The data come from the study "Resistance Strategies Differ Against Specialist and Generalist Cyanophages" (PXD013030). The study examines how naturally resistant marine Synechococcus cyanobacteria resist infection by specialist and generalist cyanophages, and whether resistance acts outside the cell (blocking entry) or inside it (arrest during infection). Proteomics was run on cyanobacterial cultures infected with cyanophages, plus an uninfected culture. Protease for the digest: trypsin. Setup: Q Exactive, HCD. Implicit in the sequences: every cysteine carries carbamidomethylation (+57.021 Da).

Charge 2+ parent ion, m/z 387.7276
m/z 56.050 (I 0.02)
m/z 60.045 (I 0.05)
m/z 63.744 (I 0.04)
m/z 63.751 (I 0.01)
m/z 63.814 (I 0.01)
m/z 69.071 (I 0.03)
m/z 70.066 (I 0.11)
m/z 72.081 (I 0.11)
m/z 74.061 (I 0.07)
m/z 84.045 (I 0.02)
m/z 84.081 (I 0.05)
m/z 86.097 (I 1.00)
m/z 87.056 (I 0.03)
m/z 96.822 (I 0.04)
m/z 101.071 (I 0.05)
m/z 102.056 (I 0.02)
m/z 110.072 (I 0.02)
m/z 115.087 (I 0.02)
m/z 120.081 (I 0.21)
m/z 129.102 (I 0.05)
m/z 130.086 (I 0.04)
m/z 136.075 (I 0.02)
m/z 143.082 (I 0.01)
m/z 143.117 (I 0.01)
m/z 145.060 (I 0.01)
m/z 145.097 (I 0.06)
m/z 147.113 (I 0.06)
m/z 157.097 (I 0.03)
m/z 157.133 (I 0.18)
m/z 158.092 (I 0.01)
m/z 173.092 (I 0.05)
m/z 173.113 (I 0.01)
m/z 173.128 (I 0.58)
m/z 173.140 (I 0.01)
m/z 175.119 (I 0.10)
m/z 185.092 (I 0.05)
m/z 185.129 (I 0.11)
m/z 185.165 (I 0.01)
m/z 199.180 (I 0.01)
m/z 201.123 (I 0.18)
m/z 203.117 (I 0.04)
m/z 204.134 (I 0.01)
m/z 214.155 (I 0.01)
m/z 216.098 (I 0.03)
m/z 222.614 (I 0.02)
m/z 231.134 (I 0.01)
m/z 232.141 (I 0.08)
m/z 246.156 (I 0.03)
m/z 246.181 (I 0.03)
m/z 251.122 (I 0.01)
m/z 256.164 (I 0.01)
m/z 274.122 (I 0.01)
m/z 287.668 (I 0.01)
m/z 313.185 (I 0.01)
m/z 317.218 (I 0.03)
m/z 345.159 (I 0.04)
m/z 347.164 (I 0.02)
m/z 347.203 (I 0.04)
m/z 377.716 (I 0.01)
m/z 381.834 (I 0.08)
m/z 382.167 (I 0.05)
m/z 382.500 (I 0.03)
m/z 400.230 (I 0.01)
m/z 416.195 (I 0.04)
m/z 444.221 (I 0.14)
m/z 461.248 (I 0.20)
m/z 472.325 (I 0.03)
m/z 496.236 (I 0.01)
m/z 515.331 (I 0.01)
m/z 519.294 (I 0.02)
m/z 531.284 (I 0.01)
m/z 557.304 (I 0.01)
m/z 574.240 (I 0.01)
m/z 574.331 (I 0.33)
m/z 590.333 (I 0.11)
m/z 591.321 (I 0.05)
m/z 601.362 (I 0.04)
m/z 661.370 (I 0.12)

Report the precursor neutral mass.
773.441 Da [(m/z − 1.00728) × 2].

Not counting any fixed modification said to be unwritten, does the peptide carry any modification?
No modifications to list.

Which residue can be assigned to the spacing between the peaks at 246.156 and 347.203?
Observed difference: 101.047. Matching residue: threonine (T). Residue mass: 101.048.

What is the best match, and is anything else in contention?
LSLNTAR, near certain

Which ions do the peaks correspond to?
60.045 [imm. S], 74.061 [imm. T], 86.097 [imm. L/I], 87.056 [imm. N], 145.097 [TA-CO internal], 158.092 [y1-NH3], 173.092 [TA internal], 173.128 [a2], 175.119 [y1], 201.123 [b2], 216.098 [NT internal], 222.614 [y4-NH3++], 246.156 [y2], 287.668 [y5++], 347.203 [y3], 444.221 [y4-NH3], 461.248 [y4], 557.304 [y5-NH3], 574.331 [y5], 661.370 [y6]